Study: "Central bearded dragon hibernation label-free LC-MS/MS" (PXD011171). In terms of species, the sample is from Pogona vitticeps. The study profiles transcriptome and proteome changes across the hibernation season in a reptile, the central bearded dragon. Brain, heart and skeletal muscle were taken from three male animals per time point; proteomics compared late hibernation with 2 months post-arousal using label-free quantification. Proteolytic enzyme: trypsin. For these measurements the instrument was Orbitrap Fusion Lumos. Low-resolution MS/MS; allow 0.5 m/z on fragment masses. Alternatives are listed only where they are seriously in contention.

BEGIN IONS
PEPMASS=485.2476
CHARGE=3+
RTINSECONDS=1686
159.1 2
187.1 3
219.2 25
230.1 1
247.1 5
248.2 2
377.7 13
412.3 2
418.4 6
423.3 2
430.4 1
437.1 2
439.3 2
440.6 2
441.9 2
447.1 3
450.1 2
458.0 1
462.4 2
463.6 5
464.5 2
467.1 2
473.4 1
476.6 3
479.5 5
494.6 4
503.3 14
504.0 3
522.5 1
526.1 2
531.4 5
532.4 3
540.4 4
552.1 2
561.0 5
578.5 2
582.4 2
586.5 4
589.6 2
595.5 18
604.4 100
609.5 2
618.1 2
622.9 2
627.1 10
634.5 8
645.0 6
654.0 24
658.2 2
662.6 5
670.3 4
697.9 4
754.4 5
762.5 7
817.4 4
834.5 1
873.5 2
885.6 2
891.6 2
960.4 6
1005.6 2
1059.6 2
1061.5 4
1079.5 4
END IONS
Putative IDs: {"FVSDNETERKTK": "99%"}
Calculated monoisotopic mass: 1452.7209 Da
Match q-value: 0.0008
Source protein: M-AAA protease-interacting protein 1, mitochondrial (MAIP1, A0A6J0TRR2)
Assigned peaks: 604.4: y10^2+; 219.2: a2; 654.0: y11^2+; 595.5: y10-H2O^2+ or b10-NH3^2+; 503.3: y8^2+; 762.5: y6; 479.5: precursor-H2O^3+; 561.0: y9^2+; 247.1: b2; 1005.6: y8; 891.6: y7